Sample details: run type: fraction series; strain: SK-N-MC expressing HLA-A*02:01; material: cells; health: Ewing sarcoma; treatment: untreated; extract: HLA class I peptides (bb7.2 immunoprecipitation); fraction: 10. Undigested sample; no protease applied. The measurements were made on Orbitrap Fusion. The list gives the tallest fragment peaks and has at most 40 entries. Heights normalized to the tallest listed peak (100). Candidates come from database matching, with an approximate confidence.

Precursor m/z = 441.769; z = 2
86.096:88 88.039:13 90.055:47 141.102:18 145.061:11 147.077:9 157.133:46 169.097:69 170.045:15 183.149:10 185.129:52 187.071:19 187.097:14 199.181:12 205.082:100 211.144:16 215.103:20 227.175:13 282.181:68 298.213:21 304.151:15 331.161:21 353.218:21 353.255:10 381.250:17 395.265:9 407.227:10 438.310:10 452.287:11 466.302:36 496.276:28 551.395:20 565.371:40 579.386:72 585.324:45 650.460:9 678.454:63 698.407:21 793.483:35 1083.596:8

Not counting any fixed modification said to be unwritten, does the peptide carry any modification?
No.

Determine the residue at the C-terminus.
Residue: alanine (A).

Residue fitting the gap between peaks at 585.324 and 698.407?
Difference 113.083, in line with leucine or isoleucine (L/I) (residue mass 113.084).

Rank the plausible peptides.
ALLPALVDA, 0.99

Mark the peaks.
  86.096 Imm-L/I
  88.039 Imm-D
  90.055 y1
  141.102 internal-PA-CO
  157.133 a2
  169.097 internal-PA
  183.149 internal-LP-CO
  185.129 b2
  187.071 y2-H2O
  199.181 internal-LL-CO
  205.082 y2
  211.144 internal-LP
  215.103 internal-VD
  227.175 internal-LL
  282.181 internal-LPA
  298.213 b3
  304.151 y3
  381.250 internal-PALV
  395.265 b4
  438.310 a5
  466.302 b5
  496.276 internal-PALVD
  551.395 a6
  579.386 b6
  585.324 y6
  650.460 a7
  678.454 b7
  698.407 y7
  793.483 b8

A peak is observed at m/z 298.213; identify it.
mz=298.213; ion=b3; description=the first 3 residues (ALL), charge 1+